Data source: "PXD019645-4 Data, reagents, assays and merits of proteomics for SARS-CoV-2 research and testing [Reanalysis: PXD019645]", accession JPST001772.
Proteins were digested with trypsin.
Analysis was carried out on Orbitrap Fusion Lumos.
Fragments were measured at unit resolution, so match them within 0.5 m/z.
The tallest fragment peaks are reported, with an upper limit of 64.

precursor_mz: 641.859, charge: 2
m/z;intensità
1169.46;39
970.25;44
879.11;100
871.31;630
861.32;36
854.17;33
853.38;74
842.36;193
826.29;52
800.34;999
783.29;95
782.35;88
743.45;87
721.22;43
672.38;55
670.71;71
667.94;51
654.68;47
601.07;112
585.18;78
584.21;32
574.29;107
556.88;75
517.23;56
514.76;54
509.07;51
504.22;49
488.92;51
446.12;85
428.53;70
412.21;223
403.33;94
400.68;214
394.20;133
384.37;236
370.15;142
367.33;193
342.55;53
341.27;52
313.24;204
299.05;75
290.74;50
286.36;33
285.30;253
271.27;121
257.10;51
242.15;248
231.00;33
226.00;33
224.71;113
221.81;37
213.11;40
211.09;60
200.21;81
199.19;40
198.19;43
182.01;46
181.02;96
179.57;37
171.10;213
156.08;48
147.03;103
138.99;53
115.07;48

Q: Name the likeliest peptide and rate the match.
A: LGAAVAPEGNQKK
Probability correct: 0.99

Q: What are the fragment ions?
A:
* 147.03 = y(1)
* 403.33 = y(3)
* 517.23 = y(4)
* 574.29 = y(5)
* 800.34 = y(7)
* 400.68 = y(7)²⁺
* 871.31 = y(8)
* 556.88 = y(11)²⁺
* 171.10 = b(2)
* 242.15 = b(3)
* 313.24 = b(4)
* 412.21 = b(5)
* 257.10 = y(2)-H2O
* 782.35 = y(7)-H2O
* 783.29 = y(7)-NH3
* 853.38 = y(8)-H2O
* 394.20 = b(5)-H2O
* 285.30 = a(4)
* 384.37 = a(5)

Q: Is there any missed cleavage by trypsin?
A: The peptide has 1, after K12.